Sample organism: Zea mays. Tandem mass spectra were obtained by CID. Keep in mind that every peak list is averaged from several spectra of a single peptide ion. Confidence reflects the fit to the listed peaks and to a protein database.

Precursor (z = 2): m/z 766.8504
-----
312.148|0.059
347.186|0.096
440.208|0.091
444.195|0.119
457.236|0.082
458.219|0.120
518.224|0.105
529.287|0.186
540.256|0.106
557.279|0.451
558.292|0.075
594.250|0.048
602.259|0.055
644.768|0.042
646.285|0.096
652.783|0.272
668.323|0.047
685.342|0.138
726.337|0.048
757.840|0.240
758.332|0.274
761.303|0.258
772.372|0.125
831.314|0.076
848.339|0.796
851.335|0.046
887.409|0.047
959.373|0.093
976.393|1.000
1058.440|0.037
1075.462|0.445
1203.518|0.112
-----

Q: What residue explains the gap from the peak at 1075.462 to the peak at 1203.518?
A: A gap of 128.056 fits glutamine (Q), residue mass 128.059.

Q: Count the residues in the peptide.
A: 13 residues.

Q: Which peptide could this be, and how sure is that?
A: LDTQVQSDQNNDR
Est. probability: 99%

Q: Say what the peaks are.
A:
ion	m/z
y8	976.393
y7	848.339
b5	557.279
y9	1075.462
p-NH3^2	758.332
y11^2	652.783
y6	761.303
p-H2O^2	757.840
a5	529.287
b6	685.342
b7	772.372
b4	458.219
y10	1203.518
b5-NH3	540.256
y4	518.224
y5	646.285
y8-NH3	959.373
b4-H2O	440.208
internal TQVQ	457.236
y7-NH3	831.314
b5+i	558.292
b3-H2O	312.148
y10^2	602.259
b8	887.409
b6-NH3	668.323
y9-NH3	1058.440

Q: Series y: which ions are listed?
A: y4, y5, y6, y7, y8, y9, y10 and y11.

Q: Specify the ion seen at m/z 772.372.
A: The peak at m/z 772.372 is assigned to b7, which represents the first 7 residues (LDTQVQS), charge 1+.

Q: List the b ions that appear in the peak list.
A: b4, b5, b6, b7 and b8.